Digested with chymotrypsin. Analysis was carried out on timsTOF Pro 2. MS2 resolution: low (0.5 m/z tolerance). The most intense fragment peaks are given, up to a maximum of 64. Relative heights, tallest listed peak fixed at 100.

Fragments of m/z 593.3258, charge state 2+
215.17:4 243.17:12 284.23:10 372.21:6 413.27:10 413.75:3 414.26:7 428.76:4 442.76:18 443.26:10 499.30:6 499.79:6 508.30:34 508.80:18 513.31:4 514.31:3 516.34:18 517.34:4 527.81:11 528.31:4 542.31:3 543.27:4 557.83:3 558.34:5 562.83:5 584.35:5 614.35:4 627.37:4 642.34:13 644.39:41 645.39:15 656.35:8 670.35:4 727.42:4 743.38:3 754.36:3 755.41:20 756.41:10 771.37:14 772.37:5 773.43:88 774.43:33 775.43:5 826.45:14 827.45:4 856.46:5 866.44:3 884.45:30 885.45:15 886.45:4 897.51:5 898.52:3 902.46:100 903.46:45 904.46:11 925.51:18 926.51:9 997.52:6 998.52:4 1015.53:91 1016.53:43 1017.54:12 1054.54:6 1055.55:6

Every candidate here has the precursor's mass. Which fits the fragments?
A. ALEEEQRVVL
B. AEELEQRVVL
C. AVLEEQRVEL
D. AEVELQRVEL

C, i.e. AVLEEQRVEL.

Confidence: very high
Peak labels: 243.17: y2-H2O; 284.23: b3; 413.27: b4; 442.76: y7-H2O^2; 508.30: y8^2; 516.34: y4; 517.34: y4 13C; 527.81: b9^2; 542.31: b5; 557.83: y9^2; 584.35: prec-H2O^2; 627.37: y5-NH3; 642.34: a6; 644.39: y5; 645.39: y5 13C; 670.35: b6; 755.41: y6-H2O; 773.43: y6; 774.43: y6 13C; 826.45: b7; 827.45: b7 13C; 884.45: y7-H2O; 897.51: a8; 902.46: y7; 903.46: y7 13C; 925.51: b8; 926.51: b8 13C; 997.52: y8-H2O; 1015.53: y8; 1016.53: y8 13C; 1054.54: b9